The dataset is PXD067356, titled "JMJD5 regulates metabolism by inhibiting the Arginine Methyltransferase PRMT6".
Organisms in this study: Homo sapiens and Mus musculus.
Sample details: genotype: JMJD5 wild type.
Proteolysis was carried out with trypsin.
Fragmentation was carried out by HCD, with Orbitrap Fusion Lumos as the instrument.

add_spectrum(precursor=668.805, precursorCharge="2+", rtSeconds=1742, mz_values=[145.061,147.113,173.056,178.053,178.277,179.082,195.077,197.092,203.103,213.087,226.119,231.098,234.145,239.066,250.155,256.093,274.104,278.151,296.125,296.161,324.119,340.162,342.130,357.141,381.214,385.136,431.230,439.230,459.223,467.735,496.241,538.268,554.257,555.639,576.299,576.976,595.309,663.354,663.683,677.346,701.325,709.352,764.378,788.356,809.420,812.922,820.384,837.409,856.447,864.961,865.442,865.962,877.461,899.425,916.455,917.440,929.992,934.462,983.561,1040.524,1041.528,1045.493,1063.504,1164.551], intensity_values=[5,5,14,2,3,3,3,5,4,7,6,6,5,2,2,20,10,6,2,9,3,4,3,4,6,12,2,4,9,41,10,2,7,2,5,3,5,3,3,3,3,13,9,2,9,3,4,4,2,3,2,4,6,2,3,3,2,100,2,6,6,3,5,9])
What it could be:
- (+43.01)-ETEPQNVDFSK (good, 90%)
Modifications: carbamylation on the N-terminus; Theoretical neutral mass: 1335.5943 Da; Share of listed intensity explained: 72%; Backbone bonds with an ion: 10 of 10; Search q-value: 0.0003; Order not shown by the fragments: none
Peaks accounted for: y1+ = 147.11; y2+ = 234.15; y3+ = 381.21; y4+ = 496.24; y5+ = 595.31; y6+ = 709.35; y7+ = 837.41; y8+ = 934.46; y8++ = 467.74; y9+ = 1063.50; y10+ = 1164.55; b1+ = 173.06; b2+ = 274.10; y7-NH3+ = 820.38; y8-H2O+ = 916.46; y8-NH3+ = 917.44; y8-NH3++ = 459.22; y9-H2O+ = 1045.49; b2-H2O+ = 256.09; b3-H2O+ = 385.14; a1+ = 145.06; TE-CO internal = 203.10; TE-H2O internal = 213.09; PQ internal = 226.12; TE internal = 231.10; PQN internal = 340.16; PQNV internal = 439.23; PQNVD internal = 554.26; PQNVDF internal = 701.33